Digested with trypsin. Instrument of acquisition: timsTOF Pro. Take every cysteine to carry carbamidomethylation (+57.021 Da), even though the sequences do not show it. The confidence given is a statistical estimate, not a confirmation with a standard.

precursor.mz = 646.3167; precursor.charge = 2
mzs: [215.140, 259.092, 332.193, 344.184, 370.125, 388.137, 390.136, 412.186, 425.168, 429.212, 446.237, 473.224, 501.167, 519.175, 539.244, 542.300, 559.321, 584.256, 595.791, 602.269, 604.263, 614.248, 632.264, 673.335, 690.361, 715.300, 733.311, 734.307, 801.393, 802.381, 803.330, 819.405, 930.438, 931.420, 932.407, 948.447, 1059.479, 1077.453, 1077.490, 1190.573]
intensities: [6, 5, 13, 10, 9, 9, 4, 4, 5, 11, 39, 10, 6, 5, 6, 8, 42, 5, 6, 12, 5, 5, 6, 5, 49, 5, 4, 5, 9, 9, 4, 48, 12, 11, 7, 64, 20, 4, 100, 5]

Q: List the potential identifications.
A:
1. TLEEEMLNGQK [0.99]

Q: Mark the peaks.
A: 215.140: b2 | 259.092: int. EE | 332.193: y3 | 344.184: b3 | 370.125: int. EEE-H2O | 388.137: int. EEE | 390.136: int. EEM | 429.212: y4-NH3 | 446.237: y4 | 473.224: b4 | 519.175: int. EEEM | 539.244: y9++ | 542.300: y5-NH3 | 559.321: y5 | 584.256: b5-H2O | 595.791: y10++ | 602.269: b5 | 673.335: y6-NH3 | 690.361: y6 | 715.300: b6-H2O | 733.311: b6 | 801.393: y7-H2O | 802.381: y7-NH3 | 819.405: y7 | 930.438: y8-H2O | 931.420: y8-NH3 | 948.447: y8 | 1059.479: y9-H2O | 1077.490: y9 | 1190.573: y10

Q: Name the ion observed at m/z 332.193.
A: m/z 332.193: y3, the last 3 residues (GQK), charge 1+.